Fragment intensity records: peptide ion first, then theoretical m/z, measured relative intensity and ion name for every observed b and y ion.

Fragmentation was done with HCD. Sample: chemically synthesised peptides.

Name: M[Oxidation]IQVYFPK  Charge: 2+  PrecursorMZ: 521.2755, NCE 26
-----
	add_peak(147.1128, 0.10) y1
	add_peak(244.1656, 0.49) y2
	add_peak(261.1267, 0.27) b2
	add_peak(389.1853, 0.18) b3
	add_peak(391.2340, 0.20) y3
	add_peak(488.2537, 0.09) b4
	add_peak(554.2973, 0.32) y4
	add_peak(651.3171, 0.08) b5
	add_peak(653.3657, 0.34) y5
	add_peak(781.4243, 1.00) y6
	add_peak(798.3855, 0.05) b6
	add_peak(894.5084, 0.13) y7
-----

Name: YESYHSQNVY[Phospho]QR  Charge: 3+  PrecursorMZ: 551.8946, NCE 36
-----
	add_peak(175.1190, 0.24) y1
	add_peak(293.1132, 0.21) b2
	add_peak(303.1775, 0.17) y2
	add_peak(380.1452, 0.01) b3
	add_peak(546.2072, 0.62) y3
	add_peak(556.2377, 0.62) y8^2
	add_peak(637.7693, 0.05) y9^2
	add_peak(645.2756, 0.25) y4
	add_peak(680.2675, 0.02) b5
	add_peak(681.2853, 0.24) y10^2
	add_peak(745.8066, 0.08) y11^2
	add_peak(759.3185, 0.40) y5
	add_peak(887.3771, 0.05) y6
	add_peak(974.4091, 1.00) y7
	add_peak(1009.4010, 0.03) b8
	add_peak(1111.4680, 0.09) y8
-----

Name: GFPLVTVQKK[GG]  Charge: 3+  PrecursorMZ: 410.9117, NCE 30
-----
	add_peak(205.0972, 0.42) b2
	add_peak(261.1557, 0.30) y1
	add_peak(302.1499, 0.05) b3
	add_peak(359.2163, 0.03) y5^2
	add_peak(389.2507, 0.68) y2
	add_peak(513.8190, 0.15) y8^2
	add_peak(517.3093, 0.35) y3
	add_peak(616.3777, 0.38) y4
	add_peak(717.4254, 1.00) y5
	add_peak(816.4938, 0.94) y6
	add_peak(929.5778, 0.25) y7
-----

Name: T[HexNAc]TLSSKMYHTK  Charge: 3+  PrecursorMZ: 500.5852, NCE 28
-----
	add_peak(147.1128, 0.24) y1
	add_peak(248.1605, 0.58) y2
	add_peak(385.2194, 0.38) y3
	add_peak(491.2448, 0.38) y8^2
	add_peak(547.7868, 1.00) y9^2
	add_peak(548.2827, 0.90) y4
	add_peak(598.3106, 0.41) y10^2
	add_peak(679.3232, 0.42) y5
	add_peak(807.4182, 0.23) y6
	add_peak(894.4502, 0.44) y7
	add_peak(981.4822, 0.81) y8
	add_peak(1094.5663, 0.49) y9
-----

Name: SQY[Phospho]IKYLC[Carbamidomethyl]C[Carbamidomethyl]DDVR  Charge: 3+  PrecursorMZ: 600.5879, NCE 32
-----
	add_peak(175.1190, 0.18) y1
	add_peak(216.0979, 0.48) b2
	add_peak(274.1874, 1.00) y2
	add_peak(332.6396, 0.04) y5^2
	add_peak(389.2143, 0.18) y3
	add_peak(412.6549, 0.11) y6^2
	add_peak(432.1886, 0.03) b6^2
	add_peak(459.1275, 0.29) b3
	add_peak(488.7306, 0.02) b7^2
	add_peak(504.2412, 0.26) y4
	add_peak(550.7286, 0.03) y8^2
	add_peak(572.2116, 0.07) b4
	add_peak(614.7761, 0.41) y9^2
	add_peak(664.2719, 0.61) y5
	add_peak(671.3181, 0.14) y10^2
	add_peak(700.3066, 0.04) b5
	add_peak(792.8329, 0.95) y11^2
	add_peak(813.3224, 0.06) b12^2
	add_peak(824.3026, 0.81) y6
	add_peak(863.3699, 0.07) b6
	add_peak(937.3866, 0.46) y7
	add_peak(976.4540, 0.03) b7
	add_peak(1100.4500, 0.55) y8
	add_peak(1228.5449, 0.07) y9
-----

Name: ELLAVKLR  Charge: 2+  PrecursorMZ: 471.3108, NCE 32
-----
	add_peak(175.1190, 0.18) y1
	add_peak(243.1339, 0.54) b2
	add_peak(258.1868, 0.07) y4^2
	add_peak(288.2030, 0.14) y2
	add_peak(293.7054, 0.26) y5^2
	add_peak(350.2474, 0.55) y6^2
	add_peak(356.2180, 0.10) b3
	add_peak(406.7895, 0.12) y7^2
	add_peak(416.2980, 0.48) y3
	add_peak(427.2551, 0.03) b4
	add_peak(515.3664, 0.58) y4
	add_peak(586.4035, 1.00) y5
	add_peak(699.4875, 0.65) y6
	add_peak(812.5717, 0.02) y7
-----

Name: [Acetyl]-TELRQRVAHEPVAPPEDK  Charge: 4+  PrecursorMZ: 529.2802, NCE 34
-----
	add_peak(147.1128, 0.05) y1
	add_peak(262.1397, 0.14) y2
	add_peak(293.1476, 0.16) y5^2
	add_peak(328.6661, 0.01) y6^2
	add_peak(378.5440, 0.06) b9^3
	add_peak(391.1823, 0.01) y3
	add_peak(413.7301, 0.02) b6^2
	add_peak(421.5582, 0.17) b10^3
	add_peak(426.7267, 0.07) y8^2
	add_peak(453.9091, 0.91) b11^3
	add_peak(486.9319, 0.06) b12^3
	add_peak(488.2351, 0.28) y4
	add_peak(498.7829, 0.09) b8^2
	add_peak(510.6110, 0.04) b13^3
	add_peak(567.3123, 0.62) b9^2
	add_peak(585.2878, 0.64) y5
	add_peak(618.3270, 0.13) b16^3
	add_peak(631.8336, 1.00) b10^2
	add_peak(656.3250, 0.31) y6
	add_peak(680.3600, 0.10) b11^2
	add_peak(729.8942, 0.16) b12^2
	add_peak(755.3934, 0.04) y7
	add_peak(765.4128, 0.19) b13^2
	add_peak(852.4462, 0.04) y8
-----